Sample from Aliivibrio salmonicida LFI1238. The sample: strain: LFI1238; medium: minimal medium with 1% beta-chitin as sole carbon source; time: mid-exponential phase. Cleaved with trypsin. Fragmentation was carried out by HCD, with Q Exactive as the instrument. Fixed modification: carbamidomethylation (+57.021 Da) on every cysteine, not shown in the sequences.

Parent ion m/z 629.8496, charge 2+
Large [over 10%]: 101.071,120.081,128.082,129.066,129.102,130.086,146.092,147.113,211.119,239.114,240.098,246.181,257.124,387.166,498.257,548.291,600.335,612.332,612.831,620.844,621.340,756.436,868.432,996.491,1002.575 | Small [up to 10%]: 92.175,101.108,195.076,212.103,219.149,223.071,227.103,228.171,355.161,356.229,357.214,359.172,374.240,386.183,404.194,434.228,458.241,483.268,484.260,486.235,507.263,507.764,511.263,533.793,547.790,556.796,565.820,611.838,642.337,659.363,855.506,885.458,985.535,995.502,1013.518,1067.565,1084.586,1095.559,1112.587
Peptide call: QQFVRPEQVK
Reliability: firm
PTMs: none; Formula: C56H91N17O16; Monoisotopic mass: 1257.6830 Da; Precursor error: +1.3 ppm; Intensity explained: 83%; Bond coverage: 8 of 9; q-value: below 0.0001; Residues the ladder does not order: P6-E7
Annotation: precursor-NH3^2 at 621.34; precursor-H2O^2 at 620.84; y1 at 147.11; y1-H2O at 129.10; y1-NH3 at 130.09; a1 at 101.07; b2-NH3 at 240.10; b2-H2O at 239.11; y8 at 1002.58; b8-H2O^2 at 498.26; y2 at 246.18; b8-NH3 at 996.49; imm F at 120.08; b3-NH3 at 387.17; b2 at 257.12; b7-NH3 at 868.43; y5 at 600.34; y6 at 756.44; b9-H2O^2 13C at 548.29; b9-NH3 at 1095.56; b9^2 at 556.80; b7 at 885.46; y7 at 855.51; b8 at 1013.52; b9-H2O^2 at 547.79; internal-RPEQ at 511.26; b9 at 1112.59; internal-PEQ at 355.16; y3-H2O at 356.23; y2-H2O at 228.17; b5-NH3 at 642.34; internal-PE at 227.10; b3-H2O at 386.18; b7-H2O^2 at 434.23; y3-NH3 at 357.21; y9^2 at 565.82; y3 at 374.24; a9 at 1084.59; b8-H2O at 995.50; b8^2 13C at 507.76; b3 at 404.19; b8^2 at 507.26; b5 at 659.36; b4-NH3 at 486.24; imm K at 101.11